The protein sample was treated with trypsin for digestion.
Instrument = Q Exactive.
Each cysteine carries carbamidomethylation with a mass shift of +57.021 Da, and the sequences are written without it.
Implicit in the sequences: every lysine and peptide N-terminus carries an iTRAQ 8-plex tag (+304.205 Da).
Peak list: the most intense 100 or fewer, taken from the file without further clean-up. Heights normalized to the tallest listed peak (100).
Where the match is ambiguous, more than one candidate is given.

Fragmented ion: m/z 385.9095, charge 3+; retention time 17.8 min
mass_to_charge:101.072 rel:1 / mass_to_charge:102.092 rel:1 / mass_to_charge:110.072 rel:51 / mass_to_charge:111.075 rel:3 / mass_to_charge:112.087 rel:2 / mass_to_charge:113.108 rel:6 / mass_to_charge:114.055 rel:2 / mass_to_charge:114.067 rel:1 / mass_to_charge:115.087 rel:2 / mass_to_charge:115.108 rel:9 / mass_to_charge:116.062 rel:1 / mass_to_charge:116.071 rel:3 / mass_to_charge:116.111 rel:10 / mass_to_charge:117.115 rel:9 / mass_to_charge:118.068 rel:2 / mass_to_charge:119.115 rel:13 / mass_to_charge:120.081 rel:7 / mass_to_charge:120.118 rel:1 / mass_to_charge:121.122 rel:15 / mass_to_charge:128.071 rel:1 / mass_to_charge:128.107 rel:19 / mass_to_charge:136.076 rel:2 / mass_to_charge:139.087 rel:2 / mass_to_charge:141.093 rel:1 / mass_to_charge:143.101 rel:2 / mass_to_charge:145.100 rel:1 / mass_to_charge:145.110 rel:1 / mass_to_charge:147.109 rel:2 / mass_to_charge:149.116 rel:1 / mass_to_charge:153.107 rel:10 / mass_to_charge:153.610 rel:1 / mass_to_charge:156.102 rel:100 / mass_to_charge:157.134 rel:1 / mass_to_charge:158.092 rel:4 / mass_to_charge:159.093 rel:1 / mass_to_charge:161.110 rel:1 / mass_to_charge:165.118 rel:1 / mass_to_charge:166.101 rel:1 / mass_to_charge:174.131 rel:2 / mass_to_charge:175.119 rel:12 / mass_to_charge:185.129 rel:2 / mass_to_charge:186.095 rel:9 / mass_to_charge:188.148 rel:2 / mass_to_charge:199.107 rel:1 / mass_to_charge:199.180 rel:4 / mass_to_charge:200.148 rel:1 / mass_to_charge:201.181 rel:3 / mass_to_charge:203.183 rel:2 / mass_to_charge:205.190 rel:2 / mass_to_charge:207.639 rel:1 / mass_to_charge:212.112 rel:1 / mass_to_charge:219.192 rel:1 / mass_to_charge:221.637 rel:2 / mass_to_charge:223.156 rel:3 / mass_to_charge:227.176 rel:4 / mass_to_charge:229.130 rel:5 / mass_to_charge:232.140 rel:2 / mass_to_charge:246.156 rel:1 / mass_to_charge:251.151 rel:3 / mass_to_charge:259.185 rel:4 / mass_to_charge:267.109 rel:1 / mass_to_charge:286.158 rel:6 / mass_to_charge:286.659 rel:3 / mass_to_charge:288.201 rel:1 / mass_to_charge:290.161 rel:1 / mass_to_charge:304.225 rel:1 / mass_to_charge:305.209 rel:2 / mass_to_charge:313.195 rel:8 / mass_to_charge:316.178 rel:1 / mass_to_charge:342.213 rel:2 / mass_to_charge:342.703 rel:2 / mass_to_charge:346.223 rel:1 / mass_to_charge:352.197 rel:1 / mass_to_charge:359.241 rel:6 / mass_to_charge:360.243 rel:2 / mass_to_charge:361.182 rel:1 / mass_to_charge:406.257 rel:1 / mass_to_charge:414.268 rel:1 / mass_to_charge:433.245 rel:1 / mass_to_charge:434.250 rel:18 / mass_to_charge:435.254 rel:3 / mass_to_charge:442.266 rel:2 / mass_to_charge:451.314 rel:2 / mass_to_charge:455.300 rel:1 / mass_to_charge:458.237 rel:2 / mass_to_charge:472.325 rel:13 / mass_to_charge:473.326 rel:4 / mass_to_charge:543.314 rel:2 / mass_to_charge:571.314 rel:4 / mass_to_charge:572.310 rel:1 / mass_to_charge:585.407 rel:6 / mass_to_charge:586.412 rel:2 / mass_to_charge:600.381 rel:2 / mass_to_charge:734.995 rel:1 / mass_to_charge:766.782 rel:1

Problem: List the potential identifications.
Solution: EHLLLAR (confidence 0.98)

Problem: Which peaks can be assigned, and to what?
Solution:
mz,ion
110.072,imm(H)
111.075,imm(H) isotope
112.087,imm(R-NH3)
113.108,tag reporter
115.108,tag reporter
116.111,tag reporter
117.115,tag reporter
119.115,tag reporter
120.118,tag reporter
121.122,tag reporter
158.092,y_1-NH3
175.119,y_1
229.130,y_2-NH3
246.156,y_2
286.158,b_2 2+
286.659,b_2 2+ isotope
342.213,y_3-NH3
342.703,b_3 2+
359.241,y_3
360.243,y_3 isotope
406.257,a_1
434.250,b_1
435.254,b_1 isotope
455.300,y_4-NH3
472.325,y_4
473.326,y_4 isotope
543.314,a_2
571.314,b_2
585.407,y_5
586.412,y_5 isotope

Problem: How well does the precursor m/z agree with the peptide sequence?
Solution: The error is -1.0 ppm relative to the theoretical m/z of 385.9099.

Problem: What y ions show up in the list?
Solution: y1, y2, y3, y4 and y5.

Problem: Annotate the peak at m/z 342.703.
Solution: Peak m/z 342.703 -> b_3 2+: the first 3 residues (EHL), charge 2+.

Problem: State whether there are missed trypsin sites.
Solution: None present.